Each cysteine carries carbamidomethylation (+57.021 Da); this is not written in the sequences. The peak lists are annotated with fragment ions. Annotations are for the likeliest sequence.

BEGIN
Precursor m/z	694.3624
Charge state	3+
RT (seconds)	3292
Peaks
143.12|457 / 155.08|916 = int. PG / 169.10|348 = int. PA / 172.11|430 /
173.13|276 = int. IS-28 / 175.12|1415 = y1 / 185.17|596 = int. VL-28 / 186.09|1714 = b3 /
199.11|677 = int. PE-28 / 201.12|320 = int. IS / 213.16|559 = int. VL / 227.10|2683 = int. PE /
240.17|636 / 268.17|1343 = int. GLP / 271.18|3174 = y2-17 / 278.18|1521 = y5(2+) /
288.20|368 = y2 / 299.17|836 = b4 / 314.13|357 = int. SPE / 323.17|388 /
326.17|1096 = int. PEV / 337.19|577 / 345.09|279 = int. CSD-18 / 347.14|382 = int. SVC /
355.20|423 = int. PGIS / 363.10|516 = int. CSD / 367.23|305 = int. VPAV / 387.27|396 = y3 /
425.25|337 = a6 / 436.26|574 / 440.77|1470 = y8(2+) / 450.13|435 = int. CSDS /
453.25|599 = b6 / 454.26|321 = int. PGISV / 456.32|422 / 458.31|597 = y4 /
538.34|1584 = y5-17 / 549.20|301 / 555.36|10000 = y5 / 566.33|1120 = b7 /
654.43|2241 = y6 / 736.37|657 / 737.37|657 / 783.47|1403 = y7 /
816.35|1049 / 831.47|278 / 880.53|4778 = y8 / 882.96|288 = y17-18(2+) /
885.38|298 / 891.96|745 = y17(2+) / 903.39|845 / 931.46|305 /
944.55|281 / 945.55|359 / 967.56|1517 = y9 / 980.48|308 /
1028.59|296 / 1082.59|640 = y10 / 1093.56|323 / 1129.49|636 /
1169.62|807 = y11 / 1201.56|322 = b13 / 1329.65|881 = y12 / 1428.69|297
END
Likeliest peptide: AGGLPGISVCSDSPEVPAVLR
Conf.: 0.99
Calculated monoisotopic mass: 2080.0623 Da | Precursor error: +1.5 ppm | Bond coverage: 16 of 20 | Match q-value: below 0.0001 | Taxon: Frankia alni | Order not shown by the fragments: A1-G3, P5-G6, S8-V9

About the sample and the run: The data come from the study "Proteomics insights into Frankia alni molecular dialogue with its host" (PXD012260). Sample species: Frankia alni ACN14a. Conditions of this sample: strain: ACN14a. The peptides come from proteins digested with trypsin. For these measurements the instrument was Q Exactive.